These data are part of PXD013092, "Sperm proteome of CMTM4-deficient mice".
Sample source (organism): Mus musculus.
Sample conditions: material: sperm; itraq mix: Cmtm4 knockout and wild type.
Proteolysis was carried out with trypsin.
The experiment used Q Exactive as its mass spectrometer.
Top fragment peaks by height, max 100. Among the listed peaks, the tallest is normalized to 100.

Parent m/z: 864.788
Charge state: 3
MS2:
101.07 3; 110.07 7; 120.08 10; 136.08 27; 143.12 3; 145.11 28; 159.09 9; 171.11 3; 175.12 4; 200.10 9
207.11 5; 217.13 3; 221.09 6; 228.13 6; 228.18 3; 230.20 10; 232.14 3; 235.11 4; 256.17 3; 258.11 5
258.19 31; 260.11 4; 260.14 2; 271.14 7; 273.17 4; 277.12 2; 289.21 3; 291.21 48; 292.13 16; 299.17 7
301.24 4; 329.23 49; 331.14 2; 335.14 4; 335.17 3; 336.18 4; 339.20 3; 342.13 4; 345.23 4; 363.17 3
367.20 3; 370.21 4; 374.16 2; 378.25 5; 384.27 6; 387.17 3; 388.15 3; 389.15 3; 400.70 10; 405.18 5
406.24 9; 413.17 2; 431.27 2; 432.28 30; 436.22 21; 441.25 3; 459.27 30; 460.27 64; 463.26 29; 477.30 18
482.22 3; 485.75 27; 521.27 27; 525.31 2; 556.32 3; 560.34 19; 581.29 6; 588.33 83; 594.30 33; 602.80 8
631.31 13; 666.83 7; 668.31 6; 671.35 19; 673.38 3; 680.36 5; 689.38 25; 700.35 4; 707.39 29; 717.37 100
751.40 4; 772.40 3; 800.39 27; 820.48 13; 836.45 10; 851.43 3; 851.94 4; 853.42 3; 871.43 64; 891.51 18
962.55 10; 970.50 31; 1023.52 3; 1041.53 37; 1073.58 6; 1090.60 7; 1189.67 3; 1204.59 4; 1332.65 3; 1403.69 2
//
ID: [iTRAQ4plex]-SINPDEAVAYGAAVQAAILMGDK[iTRAQ4plex], high, 99%
Modifications: an iTRAQ 4-plex tag on the N-terminus and an iTRAQ 4-plex tag on K23
Calculated mass: 2591.3509 Da
Bond coverage: 21 of 22
Neutral mass: 2591.342 Da
Annotation: y1 = 291.21 | y2 = 406.24 | y3 = 463.26 | y4 = 594.30 | y5 = 707.39 | y6 = 820.48 | y7 = 891.51 | y8 = 962.55 | y9 = 1090.60 | y10 = 1189.67 | b1 = 232.14 | b2 = 345.23 | b3 = 459.27 | b4 = 556.32 | b5 = 671.35 | b6 = 800.39 | b7 = 871.43 | b8 = 970.50 | b9 = 1041.53 | b10 = 1204.59 | b12 = 1332.65 | b13 = 1403.69 | y5-18 = 689.38 | y9-17 = 1073.58 | b7-18 = 853.42 | b9-18 = 1023.52 | a3 = 431.27 | a6 = 772.40 | int GAA = 200.10 | int AAI = 256.17 | int QAA = 271.14 | int AYG = 292.13 | int AVQ = 299.17 | int PDE = 342.13 | int AYGA = 363.17 | int AAVQ = 370.21 | int PDEA = 413.17 | imm Q = 101.07 | imm Y = 136.08 | tag ion = 145.11